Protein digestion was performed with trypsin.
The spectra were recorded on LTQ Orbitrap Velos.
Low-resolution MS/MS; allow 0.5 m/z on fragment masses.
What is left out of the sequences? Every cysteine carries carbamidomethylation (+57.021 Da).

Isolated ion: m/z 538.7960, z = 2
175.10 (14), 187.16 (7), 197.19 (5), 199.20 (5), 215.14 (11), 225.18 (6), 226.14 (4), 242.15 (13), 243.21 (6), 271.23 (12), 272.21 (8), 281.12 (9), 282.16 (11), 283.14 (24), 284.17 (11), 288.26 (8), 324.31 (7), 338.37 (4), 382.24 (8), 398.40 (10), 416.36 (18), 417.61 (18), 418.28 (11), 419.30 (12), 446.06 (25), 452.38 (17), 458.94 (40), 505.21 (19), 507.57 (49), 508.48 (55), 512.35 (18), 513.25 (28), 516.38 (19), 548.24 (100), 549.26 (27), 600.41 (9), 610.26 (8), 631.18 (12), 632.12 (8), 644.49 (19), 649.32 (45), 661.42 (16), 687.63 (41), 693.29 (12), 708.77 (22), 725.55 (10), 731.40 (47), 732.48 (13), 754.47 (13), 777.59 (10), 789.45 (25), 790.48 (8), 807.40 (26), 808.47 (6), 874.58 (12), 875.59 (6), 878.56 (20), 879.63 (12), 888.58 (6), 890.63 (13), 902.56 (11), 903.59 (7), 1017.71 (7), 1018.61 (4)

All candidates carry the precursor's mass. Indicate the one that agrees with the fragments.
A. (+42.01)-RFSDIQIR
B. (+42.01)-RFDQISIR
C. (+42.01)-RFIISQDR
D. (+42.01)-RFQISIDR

Result: A, (+42.01)-RFSDIQIR.

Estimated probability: 0.85
Marked peaks:
mz,ion
175.10,y1
288.26,y2
416.36,y3
644.49,y5
731.40,y6
878.56,y7
199.20,b1
548.24,b4
661.42,b5
789.45,b6
902.56,b7
271.23,y2-17
398.40,y3-18
512.35,y4-17
874.58,a7
549.26,b4 M+1
732.48,y6 M+1
790.48,b6 M+1
879.63,y7 M+1
903.59,b7 M+1